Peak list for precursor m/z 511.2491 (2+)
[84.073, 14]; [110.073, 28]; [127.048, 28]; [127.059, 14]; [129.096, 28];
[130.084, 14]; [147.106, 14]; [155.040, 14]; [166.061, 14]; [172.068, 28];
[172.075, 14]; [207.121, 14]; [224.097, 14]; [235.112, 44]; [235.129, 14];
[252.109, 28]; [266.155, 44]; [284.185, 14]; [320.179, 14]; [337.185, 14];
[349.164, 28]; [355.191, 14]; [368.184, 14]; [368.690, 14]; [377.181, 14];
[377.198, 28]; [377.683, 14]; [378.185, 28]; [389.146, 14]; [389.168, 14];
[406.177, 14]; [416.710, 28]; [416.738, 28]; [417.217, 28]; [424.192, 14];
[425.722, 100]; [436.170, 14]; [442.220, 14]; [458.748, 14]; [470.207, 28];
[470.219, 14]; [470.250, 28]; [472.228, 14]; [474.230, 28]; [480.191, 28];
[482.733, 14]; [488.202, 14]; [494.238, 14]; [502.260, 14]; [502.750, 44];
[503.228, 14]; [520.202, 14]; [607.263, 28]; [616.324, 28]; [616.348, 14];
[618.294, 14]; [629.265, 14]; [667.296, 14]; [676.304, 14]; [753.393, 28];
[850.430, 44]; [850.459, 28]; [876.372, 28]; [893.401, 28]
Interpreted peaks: y4 (502.260) | y5 +N (616.324) | y6 +H (753.393) | y6++ (377.198) | y7 +P (850.430) | y7++ (425.722) | y8++ +N (482.733) | b2 +GN (172.075) | b4 +PH (406.177) | b6 +NF (667.296) | y1-NH3 (130.084) | y6-NH3++ (368.690) | y7-NH3++ (417.217) | y8-NH3++ (474.230) | b2-NH3 (155.040) | b4-NH3 (389.146) | b5-NH3++ (252.109) | a4 (378.185) | precursor-NH3++ (502.750) | int(NPH) (349.164) | int(HNFA) (470.219) | immonium H (110.073)
ID: GNPHNFAHK
ID confidence: secure, 99%
Close rivals: none found
Modifications: none; Theoretical neutral mass: 1020.4890 Da; Bond coverage: 6 of 8; Taxon: Helicobacter pylori; Precursor neutral mass: 1020.484 Da

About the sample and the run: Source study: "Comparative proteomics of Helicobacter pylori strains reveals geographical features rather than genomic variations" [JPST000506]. Conditions of this sample: organism: Helicobacter pylori. Protease: trypsin.